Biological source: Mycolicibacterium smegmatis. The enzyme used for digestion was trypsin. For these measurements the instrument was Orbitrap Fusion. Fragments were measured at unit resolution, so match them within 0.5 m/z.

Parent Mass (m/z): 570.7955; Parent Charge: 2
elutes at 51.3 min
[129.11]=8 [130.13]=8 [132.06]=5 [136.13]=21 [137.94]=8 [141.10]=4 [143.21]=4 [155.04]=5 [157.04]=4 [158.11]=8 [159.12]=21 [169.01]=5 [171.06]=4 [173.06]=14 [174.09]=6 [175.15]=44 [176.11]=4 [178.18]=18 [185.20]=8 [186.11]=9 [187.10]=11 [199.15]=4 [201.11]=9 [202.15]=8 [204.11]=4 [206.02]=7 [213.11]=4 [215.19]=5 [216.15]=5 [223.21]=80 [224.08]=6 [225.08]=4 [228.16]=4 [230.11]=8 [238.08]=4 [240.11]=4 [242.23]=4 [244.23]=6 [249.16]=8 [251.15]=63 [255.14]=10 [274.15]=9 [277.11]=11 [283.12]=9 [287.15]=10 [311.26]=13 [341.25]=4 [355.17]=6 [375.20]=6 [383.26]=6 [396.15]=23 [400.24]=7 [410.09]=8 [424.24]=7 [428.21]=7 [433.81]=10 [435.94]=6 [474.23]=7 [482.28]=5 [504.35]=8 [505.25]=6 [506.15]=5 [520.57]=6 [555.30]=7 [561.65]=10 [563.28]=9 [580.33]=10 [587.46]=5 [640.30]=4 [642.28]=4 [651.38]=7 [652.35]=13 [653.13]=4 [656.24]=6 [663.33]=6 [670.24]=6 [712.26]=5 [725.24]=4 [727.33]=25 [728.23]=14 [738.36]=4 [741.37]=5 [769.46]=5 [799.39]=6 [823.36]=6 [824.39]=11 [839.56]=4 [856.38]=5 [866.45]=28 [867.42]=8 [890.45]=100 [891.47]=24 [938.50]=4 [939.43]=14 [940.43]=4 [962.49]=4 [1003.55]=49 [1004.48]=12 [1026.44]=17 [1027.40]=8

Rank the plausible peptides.
1. HLYFYLER (confidence 99%)

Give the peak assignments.
136.13 is immonium Y | 158.11 is y1-NH3 | 175.15 is y1 | 223.21 is a2 | 251.15 is b2 | 287.15 is y2-NH3 | 396.15 is b3-H2O | 400.24 is y3-NH3 | 561.65 is parent-H2O++ | 563.28 is y4-NH3 | 580.33 is y4 | 727.33 is y5 | 728.23 is y5 iso1 | 890.45 is y6 | 891.47 is y6 iso1 | 938.50 is a7 | 1003.55 is y7 | 1004.48 is y7 iso1